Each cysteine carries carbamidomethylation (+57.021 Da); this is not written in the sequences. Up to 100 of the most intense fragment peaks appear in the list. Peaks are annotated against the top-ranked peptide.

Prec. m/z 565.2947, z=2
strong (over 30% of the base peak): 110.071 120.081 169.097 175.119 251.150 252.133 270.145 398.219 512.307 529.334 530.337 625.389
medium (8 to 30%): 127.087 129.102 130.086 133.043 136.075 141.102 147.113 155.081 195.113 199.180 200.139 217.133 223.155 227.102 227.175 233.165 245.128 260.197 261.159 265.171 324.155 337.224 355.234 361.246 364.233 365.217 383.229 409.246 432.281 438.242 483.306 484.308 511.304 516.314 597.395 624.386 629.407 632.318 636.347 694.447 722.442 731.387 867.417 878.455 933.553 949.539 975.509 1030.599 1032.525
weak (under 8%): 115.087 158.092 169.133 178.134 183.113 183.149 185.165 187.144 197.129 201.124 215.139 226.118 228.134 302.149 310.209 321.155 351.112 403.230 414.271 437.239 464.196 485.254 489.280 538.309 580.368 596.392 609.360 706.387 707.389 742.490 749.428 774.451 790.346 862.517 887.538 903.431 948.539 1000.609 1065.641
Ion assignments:
120.081  imm(F)
175.119  y1
252.133  b3
632.318  y4
731.387  y5
1032.525  y8
878.455  y6
155.081  b2
975.509  y7
127.087  a2
136.075  imm(Y)
321.155  y2-17
158.092  y1-17
485.254  y3
302.149  internal-GPF
What it could be:
#1 PGPFVFFYR, probability 0.99
PTMs: none; Formula: C59H76N12O11; Calculated mass: 1128.5757 Da; Explained intensity: 21%; Cleavages seen: 7 of 8; Precursor neutral mass: 1128.575 Da

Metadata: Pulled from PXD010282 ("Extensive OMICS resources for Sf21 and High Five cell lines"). The study covers Spodoptera frugiperda and Trichoplusia ni. The sample: strain: Sf21; material: cells; extract: tryptic peptides, high pH reversed-phase prefractionated; method: MaxQuant Andromeda peak list, HCD FTMS. The proteins underwent trypsin digestion. These are deconvoluted peaks, so an ion of higher charge, the precursor included, can appear at its 1+ m/z.